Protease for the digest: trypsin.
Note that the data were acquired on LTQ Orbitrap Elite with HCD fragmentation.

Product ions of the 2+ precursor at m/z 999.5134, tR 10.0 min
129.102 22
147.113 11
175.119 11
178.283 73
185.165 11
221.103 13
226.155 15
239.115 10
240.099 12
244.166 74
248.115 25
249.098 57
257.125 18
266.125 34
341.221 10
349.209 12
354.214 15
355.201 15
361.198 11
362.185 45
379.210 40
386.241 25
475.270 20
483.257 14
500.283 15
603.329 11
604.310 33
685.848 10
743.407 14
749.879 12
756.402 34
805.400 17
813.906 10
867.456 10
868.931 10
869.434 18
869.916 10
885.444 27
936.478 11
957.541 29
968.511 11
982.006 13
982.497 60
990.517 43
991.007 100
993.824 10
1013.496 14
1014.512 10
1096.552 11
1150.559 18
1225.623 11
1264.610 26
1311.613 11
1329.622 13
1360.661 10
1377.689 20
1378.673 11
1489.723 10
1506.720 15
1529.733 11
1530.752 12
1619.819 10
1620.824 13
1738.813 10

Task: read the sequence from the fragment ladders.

The precursor ion (m/z 999.5134, charge 2+) has a neutral mass of 1997.012 Da.

y ladder, starting at 19.018 for water plus a proton, read from the C-terminus:
y1 147.113: +128.095 = K
y2 244.166: +97.053 = P
y4 500.283: +256.117 = maybe Q + Q
y6 756.402: +256.119 = maybe Q + Q
y7 885.444: +129.042 = E
y8 1013.496: +128.052 = Q
y9 1150.559: +137.063 = H
y10 1264.610: +114.051 = N
y11 1377.689: +113.079 = L/I
y12 1506.720: +129.031 = E
y13 1619.819: +113.099 = L/I
Subtracting the last y ion from MH+: 378.20 = residues left unassigned

Series: b; read from: N-terminus; start: a proton (1.007):
b2 266.125: +265.118 = a mass that would fit H + Q
b3 379.210: +113.085 = L/I

Putting the steps together: [265.118]LLELNHQE[256.119][256.117]PK. This is not a full sequence. L is written for L/I.

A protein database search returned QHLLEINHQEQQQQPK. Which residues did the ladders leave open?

265.118 = QH (calculated 265.117)
256.119 = QQ (calculated 256.117)
256.117 = QQ (calculated 256.117)
Total: 1997.008 Da calculated, 1997.012 Da from the precursor.

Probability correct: 99%
Annotated peaks: 147.11: y1 +K | 244.17: y2 +P | 500.28: y4 +QQ | 756.40: y6 +QQ | 885.44: y7 +E | 1013.50: y8 +Q | 1150.56: y9 +H | 1264.61: y10 +N | 1377.69: y11 +I | 1506.72: y12 +E | 1619.82: y13 +L | 266.13: b2 +QH | 379.21: b3 +L | 685.85: b11 2+ | 749.88: b12 2+ +Q | 813.91: b13 2+ +Q | 129.10: y1-H2O | 226.16: y2-H2O | 354.21: y3-H2O | 355.20: y3-NH3 | 483.26: y4-NH3 | 1360.66: y11-NH3 | 1489.72: y12-NH3 | 248.12: b2-H2O | 249.10: b2-NH3 | 361.20: b3-H2O | 362.19: b3-NH3 | 475.27: b4-NH3 | 603.33: b5-H2O | 604.31: b5-NH3 | 968.51: b8-NH3 | 1096.55: b9-NH3 | 805.40: b13-NH3 2+ | 868.93: b14-H2O 2+ | 869.43: b14-NH3 2+ | 990.52: precursor-H2O 2+ | 991.01: precursor-NH3 2+ | 257.13: int. QQ | 1620.82: y13 isotope